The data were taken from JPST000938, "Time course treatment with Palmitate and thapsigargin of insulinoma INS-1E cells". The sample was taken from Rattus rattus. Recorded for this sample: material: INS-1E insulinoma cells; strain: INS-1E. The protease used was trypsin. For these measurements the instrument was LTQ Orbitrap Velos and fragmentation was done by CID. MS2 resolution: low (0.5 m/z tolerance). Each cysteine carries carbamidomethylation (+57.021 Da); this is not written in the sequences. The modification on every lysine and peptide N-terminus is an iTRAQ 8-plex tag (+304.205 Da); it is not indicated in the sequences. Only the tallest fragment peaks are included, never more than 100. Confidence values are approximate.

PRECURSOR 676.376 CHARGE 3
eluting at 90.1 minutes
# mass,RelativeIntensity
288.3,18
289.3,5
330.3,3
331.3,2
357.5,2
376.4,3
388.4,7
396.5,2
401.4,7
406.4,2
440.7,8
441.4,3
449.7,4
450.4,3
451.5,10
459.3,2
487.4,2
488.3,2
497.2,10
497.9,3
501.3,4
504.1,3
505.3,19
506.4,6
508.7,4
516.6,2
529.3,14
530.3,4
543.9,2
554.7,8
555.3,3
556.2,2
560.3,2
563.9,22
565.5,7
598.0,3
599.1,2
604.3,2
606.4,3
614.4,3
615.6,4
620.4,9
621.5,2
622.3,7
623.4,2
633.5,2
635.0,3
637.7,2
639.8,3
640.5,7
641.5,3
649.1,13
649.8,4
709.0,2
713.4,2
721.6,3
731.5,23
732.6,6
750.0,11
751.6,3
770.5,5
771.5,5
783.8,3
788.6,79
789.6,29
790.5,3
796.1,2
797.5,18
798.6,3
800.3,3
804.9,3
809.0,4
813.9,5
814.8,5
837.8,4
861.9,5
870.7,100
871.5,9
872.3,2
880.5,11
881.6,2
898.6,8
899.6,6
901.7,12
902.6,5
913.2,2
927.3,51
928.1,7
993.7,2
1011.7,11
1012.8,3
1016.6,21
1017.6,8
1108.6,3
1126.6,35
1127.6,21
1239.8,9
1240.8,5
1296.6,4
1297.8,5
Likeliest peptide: TVYETLDIGW[+15.9949]QLLR
Chance of being right: 90%
PTMs: oxidation on W10; Cleavages seen: 12 of 13; Source protein: V-type proton ATPase subunit B, brain isoform (Atp6v1b2, P62815); Measured neutral mass: 2026.106 Da; Stretches of unproven order: Y3-E4
Fragment matches: 870.7 (b12²⁺), 788.6 (y6), 927.3 (b13²⁺), 1126.6 (b7), 789.6 (y6 iso1), 731.5 (y5), 563.9 (b7²⁺), 1016.6 (y8), 1127.6 (b7 iso1), 505.3 (b2), 288.3 (y2), 797.5 (b4), 529.3 (y4), 649.1 (b9²⁺), 901.7 (y7), 1011.7 (b6), 750.0 (b10²⁺), 880.5 (b5-H2O), 451.5 (y7²⁺), 620.4 (b8²⁺), 1239.8 (b8), 898.6 (b5), 1017.6 (y8 iso1), 401.4 (y3), 565.5 (y9²⁺), 732.6 (y5 iso1), 899.6 (b5 iso1), 506.4 (b2 iso1), 1240.8 (b8 iso1), 902.6 (y7 iso1), 770.5 (y6-H2O), 530.3 (y4 iso1), 1012.8 (b6 iso1), 798.6 (b4 iso1), 881.6 (b5-H2O iso1), 487.4 (b2-H2O), 406.4 (b1)